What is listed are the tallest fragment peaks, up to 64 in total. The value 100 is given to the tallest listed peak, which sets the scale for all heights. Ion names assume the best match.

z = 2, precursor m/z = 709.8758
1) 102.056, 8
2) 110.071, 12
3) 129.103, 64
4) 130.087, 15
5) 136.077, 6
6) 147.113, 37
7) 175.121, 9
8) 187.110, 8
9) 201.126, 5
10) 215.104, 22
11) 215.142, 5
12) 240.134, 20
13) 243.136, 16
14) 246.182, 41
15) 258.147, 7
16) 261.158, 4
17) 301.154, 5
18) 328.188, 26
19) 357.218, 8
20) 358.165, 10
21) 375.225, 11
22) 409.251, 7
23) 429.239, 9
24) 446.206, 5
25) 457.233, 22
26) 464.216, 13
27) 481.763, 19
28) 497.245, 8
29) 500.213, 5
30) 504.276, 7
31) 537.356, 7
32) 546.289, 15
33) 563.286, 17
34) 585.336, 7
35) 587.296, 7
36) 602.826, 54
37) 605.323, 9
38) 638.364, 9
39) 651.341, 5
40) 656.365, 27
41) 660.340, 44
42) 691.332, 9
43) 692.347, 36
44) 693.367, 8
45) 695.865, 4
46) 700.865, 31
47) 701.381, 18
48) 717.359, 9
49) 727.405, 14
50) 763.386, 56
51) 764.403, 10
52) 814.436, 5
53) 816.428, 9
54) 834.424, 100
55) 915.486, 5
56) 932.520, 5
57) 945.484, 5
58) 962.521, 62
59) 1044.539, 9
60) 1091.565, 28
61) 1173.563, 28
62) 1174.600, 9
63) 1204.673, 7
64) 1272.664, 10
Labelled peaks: {"y1": 147.11, "y2": 246.18, "y3": 375.23, "y4": 504.28, "y5": 605.32, "y6": 692.35, "y7": 763.39, "y8": 834.42, "y9": 962.52, "y9(2+)": 481.76, "y10": 1091.57, "y10(2+)": 546.29, "y11(2+)": 602.83, "y12(2+)": 660.34, "b2": 215.10, "b3": 328.19, "b4": 457.23, "b5": 585.34, "b6": 656.37, "b7": 727.41, "b8": 814.44, "b9": 915.49, "b10": 1044.54, "b11": 1173.56, "b11(2+)": 587.30, "y1-18": 129.10, "y1-17": 130.09, "y3-18": 357.22, "y9-17": 945.48, "y12-18(2+)": 651.34, "b6-18": 638.36, "a2": 187.11, "a4": 429.24, "precursor-18(2+)": 700.87, "int(LE-28)": 215.14, "int(EK-18)": 240.13, "int(LE)": 243.14, "int(EK)": 258.15, "int(DLE)": 358.17, "immonium E": 102.06}
Call: VDLEKAASTEEVK [99%]
Modified residues: none; Species: Methanococcus maripaludis; Measured neutral mass: 1417.737 Da; Stretches of unproven order: none

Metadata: Species listed for the study: Nitratidesulfovibrio vulgaris str. Hildenborough and Methanococcus maripaludis S2. The sample: material: whole cells; medium: CCMA medium, anaerobic, 37 °C; time: stationary phase. The peptides result from digestion with trypsin. Fragmentation by HCD; spectra measured on Orbitrap Exploris 480.